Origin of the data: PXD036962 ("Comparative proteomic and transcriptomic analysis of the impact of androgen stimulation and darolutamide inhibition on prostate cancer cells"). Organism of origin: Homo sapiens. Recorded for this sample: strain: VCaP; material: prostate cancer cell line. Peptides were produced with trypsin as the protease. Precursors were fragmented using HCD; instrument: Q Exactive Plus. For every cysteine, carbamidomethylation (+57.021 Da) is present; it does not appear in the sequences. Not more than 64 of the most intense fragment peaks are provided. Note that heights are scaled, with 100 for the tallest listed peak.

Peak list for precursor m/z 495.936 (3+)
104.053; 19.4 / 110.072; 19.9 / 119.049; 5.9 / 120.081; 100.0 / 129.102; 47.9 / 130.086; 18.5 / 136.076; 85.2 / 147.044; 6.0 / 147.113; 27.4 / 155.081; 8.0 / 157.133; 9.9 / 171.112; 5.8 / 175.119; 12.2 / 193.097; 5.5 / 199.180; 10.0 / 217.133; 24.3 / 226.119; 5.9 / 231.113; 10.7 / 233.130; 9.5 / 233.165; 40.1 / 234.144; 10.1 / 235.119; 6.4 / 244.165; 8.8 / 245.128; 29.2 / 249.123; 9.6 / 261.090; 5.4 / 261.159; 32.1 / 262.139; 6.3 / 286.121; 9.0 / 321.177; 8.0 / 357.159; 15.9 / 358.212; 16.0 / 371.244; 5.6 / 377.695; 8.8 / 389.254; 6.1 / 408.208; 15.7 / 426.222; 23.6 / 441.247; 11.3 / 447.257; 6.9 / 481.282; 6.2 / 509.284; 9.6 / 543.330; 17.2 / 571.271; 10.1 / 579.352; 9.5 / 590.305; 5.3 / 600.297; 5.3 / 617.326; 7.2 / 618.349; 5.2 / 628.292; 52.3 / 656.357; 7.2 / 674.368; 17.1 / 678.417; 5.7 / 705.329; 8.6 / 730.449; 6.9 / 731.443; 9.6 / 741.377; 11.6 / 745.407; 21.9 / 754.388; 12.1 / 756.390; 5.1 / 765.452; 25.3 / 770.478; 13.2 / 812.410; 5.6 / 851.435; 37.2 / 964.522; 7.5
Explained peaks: 104.053 -> imm M, 120.081 -> imm F, 129.102 -> y1-H2O, 130.086 -> y1-NH3, 136.076 -> imm Y, 147.113 -> y1, 155.081 -> int PG, 171.112 -> int IG, 233.165 -> int FL-CO, 234.144 -> y2, 261.159 -> int FL, 286.121 -> int PGM, 321.177 -> y3, 357.159 -> int PGMA, 358.212 -> int FLP, 371.244 -> b3-H2O, 389.254 -> b3, 408.208 -> y4, 543.330 -> b5, 571.271 -> y5, 628.292 -> y6, 656.357 -> b6-H2O, 674.368 -> b6, 741.377 -> y7, 745.407 -> b7, 812.410 -> y8
First choice: KFLPGMAIGYSSSK, probability 90%
Chemical formula: C68H108N16O19S
Calculated mass: 1484.7697 Da
Intensity explained: 60%
Cleavages seen: 10 of 13
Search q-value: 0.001
Protein: Spermidine synthase (SRM, P19623)
Observed mass: 1484.786 Da